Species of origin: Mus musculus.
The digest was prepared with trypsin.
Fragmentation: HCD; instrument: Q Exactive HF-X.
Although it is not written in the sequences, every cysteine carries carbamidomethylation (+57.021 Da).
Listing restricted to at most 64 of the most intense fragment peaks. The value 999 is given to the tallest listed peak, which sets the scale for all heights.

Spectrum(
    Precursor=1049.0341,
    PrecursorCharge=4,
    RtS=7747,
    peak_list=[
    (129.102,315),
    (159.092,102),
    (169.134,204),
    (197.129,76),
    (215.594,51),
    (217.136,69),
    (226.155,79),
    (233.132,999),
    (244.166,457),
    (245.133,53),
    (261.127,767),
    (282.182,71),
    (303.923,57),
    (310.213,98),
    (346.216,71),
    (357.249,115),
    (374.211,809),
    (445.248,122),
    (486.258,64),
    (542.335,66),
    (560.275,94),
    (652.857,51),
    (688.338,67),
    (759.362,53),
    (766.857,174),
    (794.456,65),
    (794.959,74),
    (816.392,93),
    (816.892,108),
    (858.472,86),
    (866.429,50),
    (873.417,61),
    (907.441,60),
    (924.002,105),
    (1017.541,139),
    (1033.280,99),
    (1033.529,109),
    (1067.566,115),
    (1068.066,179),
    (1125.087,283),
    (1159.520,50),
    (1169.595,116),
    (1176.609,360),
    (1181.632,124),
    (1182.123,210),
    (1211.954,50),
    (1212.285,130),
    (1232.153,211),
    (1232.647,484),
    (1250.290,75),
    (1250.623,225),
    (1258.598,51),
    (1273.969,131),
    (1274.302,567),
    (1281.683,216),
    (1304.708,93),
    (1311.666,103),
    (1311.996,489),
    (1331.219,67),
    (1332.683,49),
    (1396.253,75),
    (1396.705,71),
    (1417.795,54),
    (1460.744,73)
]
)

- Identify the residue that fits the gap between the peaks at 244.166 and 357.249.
  The difference is 113.083, which corresponds to leucine or isoleucine (L/I), residue mass 113.084.

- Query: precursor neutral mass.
  The m/z less the proton mass (1.00728), all multiplied by 4, is 4192.107 Da.

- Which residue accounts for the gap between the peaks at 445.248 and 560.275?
  Delta = 115.027; match: aspartate (D) (residue mass 115.027).

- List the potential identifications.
  M(ox)LLADQGQSWKEEVVTIDTWMQGLLKPTCLYGQLPK
Confidence in the match: high, 99%

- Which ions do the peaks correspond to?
  129.102 (y1-H2O), 159.092 (W immonium), 197.129 (b2-CH4SO), 226.155 (y2-H2O), 233.132 (a2), 244.166 (y2), 261.127 (b2), 310.213 (b3-CH4SO), 346.216 (a3), 357.249 (y3), 374.211 (b3), 445.248 (b4), 486.258 (int. KEEV), 542.335 (y5), 560.275 (b5), 652.857 (y11++), 688.338 (b6), 766.857 (b13++), 794.456 (y14++), 794.959 (y14++ isotope), 816.392 (b14++), 816.892 (b14++ isotope), 858.472 (y15++), 873.417 (b8), 907.441 (b16-H2O++), 924.002 (y16++), 1067.566 (y18++), 1068.066 (y18++ isotope), 1125.087 (y19++), 1176.609 (y10), 1181.632 (y20++), 1211.954 (y31+++), 1212.285 (y31+++ isotope), 1232.153 (y21++), 1232.647 (y21++ isotope), 1250.290 (y32+++), 1250.623 (y32+++ isotope), 1273.969 (y33+++), 1274.302 (y33+++ isotope), 1281.683 (y22++), 1304.708 (y11), 1311.666 (y34+++), 1331.219 (y23++), 1417.795 (y12)

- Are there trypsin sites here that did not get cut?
  The number of missed sites is 1: after K11.